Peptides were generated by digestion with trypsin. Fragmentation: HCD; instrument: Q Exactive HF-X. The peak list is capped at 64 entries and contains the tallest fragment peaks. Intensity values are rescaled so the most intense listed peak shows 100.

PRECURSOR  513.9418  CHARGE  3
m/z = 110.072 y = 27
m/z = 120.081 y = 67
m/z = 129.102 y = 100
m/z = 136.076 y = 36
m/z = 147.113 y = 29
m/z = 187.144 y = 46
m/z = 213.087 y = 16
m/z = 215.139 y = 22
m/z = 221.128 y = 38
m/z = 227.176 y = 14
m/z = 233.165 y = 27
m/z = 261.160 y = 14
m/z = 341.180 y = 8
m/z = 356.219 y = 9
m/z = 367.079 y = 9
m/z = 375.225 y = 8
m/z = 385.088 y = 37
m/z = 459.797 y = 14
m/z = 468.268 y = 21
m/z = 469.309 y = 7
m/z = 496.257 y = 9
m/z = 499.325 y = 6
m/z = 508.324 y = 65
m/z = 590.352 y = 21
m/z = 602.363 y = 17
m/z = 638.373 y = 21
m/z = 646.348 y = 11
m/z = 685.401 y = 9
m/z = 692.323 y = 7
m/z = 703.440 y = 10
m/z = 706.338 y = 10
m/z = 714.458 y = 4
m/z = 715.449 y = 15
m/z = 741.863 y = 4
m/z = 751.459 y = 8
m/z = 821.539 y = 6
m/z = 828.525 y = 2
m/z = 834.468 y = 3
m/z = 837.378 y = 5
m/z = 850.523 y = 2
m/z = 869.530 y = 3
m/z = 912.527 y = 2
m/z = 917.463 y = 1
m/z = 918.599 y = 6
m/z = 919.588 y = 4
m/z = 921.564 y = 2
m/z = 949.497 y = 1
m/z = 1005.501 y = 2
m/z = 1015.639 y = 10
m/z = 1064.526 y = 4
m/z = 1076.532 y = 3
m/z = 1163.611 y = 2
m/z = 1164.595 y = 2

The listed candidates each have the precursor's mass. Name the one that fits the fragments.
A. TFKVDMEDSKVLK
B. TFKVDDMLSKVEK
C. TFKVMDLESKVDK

Best fit: B
Matched b and y ions: 5 for A, 11 for B and 4 for C.

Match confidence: 99%
Explained peaks: 129.102 y1-H2O, 120.081 Imm-F, 221.128 a2, 147.113 y1, 590.352 y5, 646.348 y11(2+), 706.338 b6, 703.440 y6, 375.225 y3, 837.378 b7, 1064.526 y9, 834.468 y7, 1163.611 y10, 949.497 y8
Likely also present: TLDPKDWKNQDHYAVLGLGHVR, charge 5, m/z 513.27; its peaks: 215.139 b2, 468.268 y4, 638.373 y6, 751.459 y7, 850.523 y8, 921.564 y9